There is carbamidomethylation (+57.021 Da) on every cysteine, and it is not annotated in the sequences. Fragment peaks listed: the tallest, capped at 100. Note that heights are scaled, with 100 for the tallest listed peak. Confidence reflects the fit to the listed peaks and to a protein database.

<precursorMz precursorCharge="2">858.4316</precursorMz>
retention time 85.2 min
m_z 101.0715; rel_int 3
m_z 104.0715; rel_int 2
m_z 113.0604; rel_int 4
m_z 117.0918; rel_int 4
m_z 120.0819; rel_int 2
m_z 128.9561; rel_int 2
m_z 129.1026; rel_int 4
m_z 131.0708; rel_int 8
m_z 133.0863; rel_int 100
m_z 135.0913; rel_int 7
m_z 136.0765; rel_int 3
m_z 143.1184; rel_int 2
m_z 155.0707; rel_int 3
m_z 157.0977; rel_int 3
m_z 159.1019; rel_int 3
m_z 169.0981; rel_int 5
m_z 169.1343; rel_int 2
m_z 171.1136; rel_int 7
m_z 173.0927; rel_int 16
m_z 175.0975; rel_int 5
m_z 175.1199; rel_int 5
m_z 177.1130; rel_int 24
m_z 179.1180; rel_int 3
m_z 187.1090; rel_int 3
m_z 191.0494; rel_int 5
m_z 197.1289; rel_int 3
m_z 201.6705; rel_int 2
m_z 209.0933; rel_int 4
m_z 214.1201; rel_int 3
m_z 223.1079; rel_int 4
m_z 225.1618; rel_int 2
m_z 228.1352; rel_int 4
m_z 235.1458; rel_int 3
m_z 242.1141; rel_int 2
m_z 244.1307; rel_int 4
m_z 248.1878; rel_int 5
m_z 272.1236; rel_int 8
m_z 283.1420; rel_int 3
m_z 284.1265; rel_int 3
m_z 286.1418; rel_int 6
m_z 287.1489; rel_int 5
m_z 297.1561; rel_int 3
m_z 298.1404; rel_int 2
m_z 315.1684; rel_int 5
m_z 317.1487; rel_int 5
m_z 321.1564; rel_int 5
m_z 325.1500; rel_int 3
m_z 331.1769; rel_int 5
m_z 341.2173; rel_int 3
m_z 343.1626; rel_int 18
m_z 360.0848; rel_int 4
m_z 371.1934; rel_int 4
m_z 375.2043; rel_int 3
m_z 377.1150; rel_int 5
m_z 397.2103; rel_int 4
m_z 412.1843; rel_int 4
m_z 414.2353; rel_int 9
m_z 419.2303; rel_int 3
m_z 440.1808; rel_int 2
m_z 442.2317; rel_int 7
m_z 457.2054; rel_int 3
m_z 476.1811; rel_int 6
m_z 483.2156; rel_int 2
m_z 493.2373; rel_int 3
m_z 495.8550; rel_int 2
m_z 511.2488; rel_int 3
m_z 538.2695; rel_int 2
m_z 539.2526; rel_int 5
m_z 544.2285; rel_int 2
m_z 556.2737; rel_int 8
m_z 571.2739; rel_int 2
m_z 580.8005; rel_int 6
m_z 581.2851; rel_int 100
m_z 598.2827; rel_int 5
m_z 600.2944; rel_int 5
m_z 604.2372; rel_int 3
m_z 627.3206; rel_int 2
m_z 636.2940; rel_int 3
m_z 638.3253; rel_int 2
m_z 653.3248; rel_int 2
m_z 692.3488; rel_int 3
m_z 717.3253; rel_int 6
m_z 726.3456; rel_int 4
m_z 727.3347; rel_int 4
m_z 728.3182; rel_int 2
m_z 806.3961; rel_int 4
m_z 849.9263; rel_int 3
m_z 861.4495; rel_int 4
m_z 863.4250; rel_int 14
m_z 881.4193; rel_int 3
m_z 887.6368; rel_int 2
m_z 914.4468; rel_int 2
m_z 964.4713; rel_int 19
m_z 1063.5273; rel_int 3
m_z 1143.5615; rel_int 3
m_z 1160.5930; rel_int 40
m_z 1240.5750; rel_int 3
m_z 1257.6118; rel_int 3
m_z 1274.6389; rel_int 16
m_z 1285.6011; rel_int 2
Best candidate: VADGVNPVTGNSTRDTL (prob. 0.99)
Modifications: none; Formula: C70H118N22O28; Explained intensity: 29%; Bond coverage: 9 of 16; Neutral mass: 1714.849 Da; Peptide ends: one end was not made by the enzyme; Residues the ladder does not order: V1-A2, N11-L17
Identified fragments: a2 at 143.1184 | b2 at 171.1136 | int DGV at 272.1236 | b3 at 286.1418 | a4 at 315.1684 | b4-H2O at 325.1500 | b4 at 343.1626 | a5 at 414.2353 | b5 at 442.2317 | b6-H2O at 538.2695 | b6-NH3 at 539.2526 | b6 at 556.2737 | y11²⁺ at 580.8005 | b7-NH3 at 636.2940 | b7 at 653.3248 | y7 at 806.3961 | precursor-NH3²⁺ at 849.9263 | y8 at 863.4250 | y9 at 964.4713 | y10 at 1063.5273 | y11-NH3 at 1143.5615 | y11 at 1160.5930 | y12-NH3 at 1257.6118 | y12 at 1274.6389

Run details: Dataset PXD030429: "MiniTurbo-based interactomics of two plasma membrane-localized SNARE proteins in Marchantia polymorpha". The biological material was derived from Marchantia polymorpha. Digestion was done with trypsin. The mass spectrometer used was Q Exactive, with HCD as the fragmentation method.